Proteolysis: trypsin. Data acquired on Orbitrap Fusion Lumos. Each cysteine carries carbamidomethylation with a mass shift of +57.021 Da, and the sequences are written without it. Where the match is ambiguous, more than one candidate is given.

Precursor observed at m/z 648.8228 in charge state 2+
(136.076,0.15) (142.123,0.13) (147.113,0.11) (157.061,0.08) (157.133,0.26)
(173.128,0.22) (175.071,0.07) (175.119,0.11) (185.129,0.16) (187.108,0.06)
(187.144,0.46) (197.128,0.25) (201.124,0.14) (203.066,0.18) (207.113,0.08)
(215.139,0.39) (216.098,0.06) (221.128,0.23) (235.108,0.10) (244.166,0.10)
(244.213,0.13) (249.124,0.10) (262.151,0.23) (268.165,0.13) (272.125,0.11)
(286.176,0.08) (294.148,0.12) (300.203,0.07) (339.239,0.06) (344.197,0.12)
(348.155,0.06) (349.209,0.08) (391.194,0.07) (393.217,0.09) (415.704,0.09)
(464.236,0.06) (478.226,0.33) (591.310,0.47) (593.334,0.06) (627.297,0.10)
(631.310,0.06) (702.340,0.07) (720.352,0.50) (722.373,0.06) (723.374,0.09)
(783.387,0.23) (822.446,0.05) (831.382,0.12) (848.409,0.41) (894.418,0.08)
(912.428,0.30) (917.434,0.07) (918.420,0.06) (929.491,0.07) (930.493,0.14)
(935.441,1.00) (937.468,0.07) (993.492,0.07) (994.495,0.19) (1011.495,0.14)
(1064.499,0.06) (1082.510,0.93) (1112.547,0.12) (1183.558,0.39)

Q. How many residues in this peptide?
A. Number of residues: 11.

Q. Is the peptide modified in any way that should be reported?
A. No, there is none to report.

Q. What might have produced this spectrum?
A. ITFSQELSESR
How sure: 99%
Competing matches: none

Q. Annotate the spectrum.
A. 173.128 is internal LS-CO; 175.119 is y1; 187.144 is a2; 197.128 is b2-H2O; 201.124 is internal LS; 207.113 is internal FS-CO; 215.139 is b2; 216.098 is internal SQ; 221.128 is internal TF-CO; 235.108 is internal FS; 249.124 is internal TF; 262.151 is y2; 344.197 is b3-H2O; 391.194 is y3; 415.704 is y7-H2O++; 478.226 is y4; 591.310 is y5; 702.340 is y6-H2O; 720.352 is y6; 831.382 is y7-NH3; 848.409 is y7; 917.434 is y8-H2O; 918.420 is y8-NH3; 935.441 is y8; 1064.499 is y9-H2O; 1082.510 is y9; 1183.558 is y10
Further peaks fit a co-eluting peptide: ALTVEGVYDTTK (2+, m/z 648.84): 147.113 is y1; 185.129 is b2; 286.176 is b3; 349.209 is y3; 464.236 is y4; 627.297 is y5; 783.387 is y7; 912.428 is y8; 1011.495 is y9; 1112.547 is y10